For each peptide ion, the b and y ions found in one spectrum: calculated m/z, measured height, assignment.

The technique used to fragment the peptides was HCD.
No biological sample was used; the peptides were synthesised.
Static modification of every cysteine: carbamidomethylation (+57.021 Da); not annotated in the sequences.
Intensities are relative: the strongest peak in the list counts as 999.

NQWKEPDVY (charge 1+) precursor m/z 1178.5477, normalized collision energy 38
182.081 21 y1
243.109 999 b2
281.150 50 y2
429.188 274 b3
493.229 84 y4
557.283 22 b4
686.326 262 b5
750.367 19 y6

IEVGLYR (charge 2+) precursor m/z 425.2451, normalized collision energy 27
175.119 39 y1
243.134 460 b2
254.648 3 y4^2
304.182 20 y5^2
338.182 42 y2
342.202 14 b3
399.224 3 b4
451.266 29 y3
508.288 383 y4
607.356 999 y5
736.399 367 y6

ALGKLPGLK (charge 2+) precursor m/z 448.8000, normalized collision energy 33
147.113 205 y1
185.128 159 b2
242.150 29 b3
260.197 56 y2
317.218 52 y3
328.229 32 y6^2
356.739 216 y7^2
370.245 30 b4
413.281 308 y8^2
414.271 999 y4
483.329 90 b5
527.355 312 y5
637.403 81 b7
655.450 74 y6
712.472 903 y7
750.487 42 b8
825.556 39 y8

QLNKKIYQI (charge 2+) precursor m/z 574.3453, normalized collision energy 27
132.102 163 y1
242.150 999 b2
260.160 364 y2
423.224 211 y3
508.798 756 b8^2
664.403 235 y5
725.467 270 b6
888.530 381 b7
906.541 865 y7

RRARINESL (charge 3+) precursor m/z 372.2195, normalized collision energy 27
132.102 999 y1
219.134 450 y2
384.241 157 b6^2
384.247 157 b3
448.762 839 b7^2
492.278 482 b8^2

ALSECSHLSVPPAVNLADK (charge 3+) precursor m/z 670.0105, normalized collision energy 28
147.113 33 y1
185.128 105 b2
262.140 9 y2
272.160 8 b3
414.235 89 y8^2
462.761 999 y9^2
493.224 14 b9^2
542.758 11 b10^2
560.304 30 y5
659.372 33 y6
730.409 41 y7
785.325 26 b7
804.414 29 y15^2
827.462 255 y8
868.935 27 y16^2
898.409 47 b8
912.451 372 y17^2
924.515 352 y9
985.441 98 b9
1084.509 137 b10
1110.615 45 y11

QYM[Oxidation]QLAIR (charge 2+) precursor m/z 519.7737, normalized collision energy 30
175.119 465 y1
288.203 347 y2
292.129 84 b2
359.240 999 y3
374.213 164 y6^2
439.165 272 b3
455.744 62 y7^2
472.324 655 y4
600.383 864 y5
747.418 436 y6
910.482 83 y7

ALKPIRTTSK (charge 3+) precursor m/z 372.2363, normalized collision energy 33
147.113 399 y1
185.128 66 b2
234.145 165 y2
353.216 35 y6^2
401.743 999 y7^2
436.240 148 y4
465.790 224 y8^2
592.341 139 y5
705.425 215 y6
802.478 887 y7